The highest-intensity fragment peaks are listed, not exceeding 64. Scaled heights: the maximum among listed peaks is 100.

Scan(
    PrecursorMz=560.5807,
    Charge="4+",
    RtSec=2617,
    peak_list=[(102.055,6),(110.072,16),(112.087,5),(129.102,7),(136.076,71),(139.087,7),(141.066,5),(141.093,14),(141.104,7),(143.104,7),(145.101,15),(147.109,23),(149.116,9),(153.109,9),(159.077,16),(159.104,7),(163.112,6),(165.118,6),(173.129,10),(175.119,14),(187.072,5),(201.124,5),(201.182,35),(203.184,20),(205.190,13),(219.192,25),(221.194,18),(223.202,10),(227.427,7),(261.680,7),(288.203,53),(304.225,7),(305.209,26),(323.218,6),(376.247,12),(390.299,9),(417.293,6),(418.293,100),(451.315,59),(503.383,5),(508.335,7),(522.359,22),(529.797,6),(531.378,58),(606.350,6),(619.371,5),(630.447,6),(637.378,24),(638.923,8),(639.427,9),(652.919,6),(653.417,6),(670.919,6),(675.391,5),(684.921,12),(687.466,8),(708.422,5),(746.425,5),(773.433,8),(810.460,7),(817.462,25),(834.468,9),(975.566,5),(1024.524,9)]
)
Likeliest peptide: (+304.21)-LIVGLM(+15.99)RPPAYADAK(+304.21) 99%
Mods: an iTRAQ 8-plex tag on the N-terminus, oxidation on M6 and an iTRAQ 8-plex tag on K15; Chemical formula: C88[13C]14H171N25[15N]2O26S; Calculated mass: 2238.3020 Da; Share of listed intensity explained: 46%; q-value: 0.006; Observed mass: 2238.294 Da; Stretches of unproven order: L5-A10
Fragment assignments: 112.087 imm(R-NH3); 136.076 imm(Y); 159.077 int. AD-CO; 187.072 int. AD; 261.680 y2++; 305.209 cleaved tag; 390.299 a1; 418.293 b1; 451.315 y1; 503.383 a2; 522.359 y2; 531.378 b2; 619.371 y3-H2O; 630.447 b3; 637.378 y3; 684.921 b10++; 687.466 b4; 708.422 y4

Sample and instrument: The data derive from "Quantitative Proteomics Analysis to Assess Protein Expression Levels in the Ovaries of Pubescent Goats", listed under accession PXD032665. Species of origin: Capra hircus. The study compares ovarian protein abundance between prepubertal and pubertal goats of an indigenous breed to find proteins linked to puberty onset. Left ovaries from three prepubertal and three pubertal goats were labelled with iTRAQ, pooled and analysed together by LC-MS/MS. Sample conditions: strain: Anhui white goat; material: ovary; itraq mix: prepubertal and pubertal ovaries. Proteins were cut into peptides with trypsin. Spectra from Q Exactive HF.